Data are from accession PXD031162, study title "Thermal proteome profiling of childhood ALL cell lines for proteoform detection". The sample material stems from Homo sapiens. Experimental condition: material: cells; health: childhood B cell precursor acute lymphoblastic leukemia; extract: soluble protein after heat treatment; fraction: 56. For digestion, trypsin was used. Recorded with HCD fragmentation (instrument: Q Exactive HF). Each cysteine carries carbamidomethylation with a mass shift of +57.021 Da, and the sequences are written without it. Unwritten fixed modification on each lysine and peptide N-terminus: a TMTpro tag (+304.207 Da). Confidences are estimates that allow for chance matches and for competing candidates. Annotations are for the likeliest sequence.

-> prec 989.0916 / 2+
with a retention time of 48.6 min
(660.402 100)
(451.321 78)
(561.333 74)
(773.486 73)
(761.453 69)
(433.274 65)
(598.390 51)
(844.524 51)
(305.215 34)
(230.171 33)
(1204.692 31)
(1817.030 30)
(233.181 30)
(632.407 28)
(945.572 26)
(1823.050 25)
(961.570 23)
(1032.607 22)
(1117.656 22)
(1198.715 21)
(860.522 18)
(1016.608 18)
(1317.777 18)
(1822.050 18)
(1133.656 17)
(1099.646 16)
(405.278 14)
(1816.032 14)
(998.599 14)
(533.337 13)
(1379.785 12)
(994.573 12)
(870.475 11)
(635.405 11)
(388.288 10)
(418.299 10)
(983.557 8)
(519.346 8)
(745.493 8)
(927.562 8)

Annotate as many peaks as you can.
451.321 y1 +K, 598.390 y2 +F, 761.453 y3 +Y, 860.522 y4 +V, 961.570 y5 +T, 1032.607 y6 +A, 1133.656 y7 +T, 1204.692 y8 +A, 1317.777 y9 +I, 433.274 b1 +Q, 561.333 b2 +Q, 660.402 b3 +V, 773.486 b4 +I, 844.524 b5 +A, 945.572 b6 +T, 1016.608 b7 +A, 1117.656 b8 +T, 1379.785 b10 +VY, 927.562 b6-H2O, 998.599 b7-H2O, 1099.646 b8-H2O, 1198.715 b9-H2O, 405.278 a1, 533.337 a2, 632.407 a3, 745.493 a4, 305.215 tag ion

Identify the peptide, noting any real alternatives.
QQVIATATVYFK
Estimated confidence: firm

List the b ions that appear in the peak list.
b1, b2, b3, b4, b5, b6, b7, b8 and b10.

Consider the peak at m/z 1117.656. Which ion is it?
m/z 1117.656: b8, the first 8 residues (QQVIATAT), charge 1+.